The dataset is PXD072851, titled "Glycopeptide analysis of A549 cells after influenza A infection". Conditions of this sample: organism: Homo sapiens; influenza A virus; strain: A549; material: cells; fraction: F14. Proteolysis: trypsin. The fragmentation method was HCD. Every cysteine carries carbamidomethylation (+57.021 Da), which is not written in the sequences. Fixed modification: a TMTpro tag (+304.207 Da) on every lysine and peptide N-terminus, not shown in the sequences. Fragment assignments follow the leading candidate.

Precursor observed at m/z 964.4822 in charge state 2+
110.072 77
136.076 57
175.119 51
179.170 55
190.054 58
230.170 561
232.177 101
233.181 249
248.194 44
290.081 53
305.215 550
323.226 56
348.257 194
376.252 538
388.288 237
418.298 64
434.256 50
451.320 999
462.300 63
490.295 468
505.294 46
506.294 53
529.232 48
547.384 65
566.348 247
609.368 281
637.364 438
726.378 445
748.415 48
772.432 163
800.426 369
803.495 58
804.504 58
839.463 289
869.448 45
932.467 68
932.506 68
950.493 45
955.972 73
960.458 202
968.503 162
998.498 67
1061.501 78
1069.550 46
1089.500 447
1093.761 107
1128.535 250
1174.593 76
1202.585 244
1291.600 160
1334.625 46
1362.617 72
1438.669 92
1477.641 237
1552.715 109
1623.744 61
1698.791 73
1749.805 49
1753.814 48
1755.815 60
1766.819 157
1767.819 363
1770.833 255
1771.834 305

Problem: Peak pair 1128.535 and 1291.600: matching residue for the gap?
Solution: A gap of 163.065 fits tyrosine (Y), residue mass 163.063.

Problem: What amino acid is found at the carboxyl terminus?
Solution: K, lysine.

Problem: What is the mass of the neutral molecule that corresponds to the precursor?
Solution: (m/z − 1.00728) × 2 = 1926.950 Da.

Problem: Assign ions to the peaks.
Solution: {"y1 +K": 451.32, "y2 +D": 566.35, "y3 +C": 726.38, "y4 +L": 839.46, "y5 +E": 968.50, "y6 +C": 1128.54, "y7 +Y": 1291.60, "y8 +F": 1438.67, "y9 +N": 1552.72, "b1 +A": 376.25, "b2 +N": 490.30, "b3 +F": 637.36, "b4 +Y": 800.43, "b5 +C": 960.46, "b6 +E": 1089.50, "b7 +L": 1202.59, "b8 +C": 1362.62, "b9 +D": 1477.64, "y5-H2O": 950.49, "a1": 348.26, "a2": 462.30, "a3": 609.37, "a4": 772.43, "a5": 932.47, "a6": 1061.50, "a7": 1174.59, "a8": 1334.63, "prec-NH3^2+": 955.97, "internal CE": 290.08, "imm. Y": 136.08, "tag ion": 305.22}

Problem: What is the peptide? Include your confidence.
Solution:
  ANFYCELCDK (0.99)

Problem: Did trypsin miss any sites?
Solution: Zero missed sites.

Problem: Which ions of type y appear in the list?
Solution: y1, y2, y3, y4, y5, y6, y7, y8 and y9.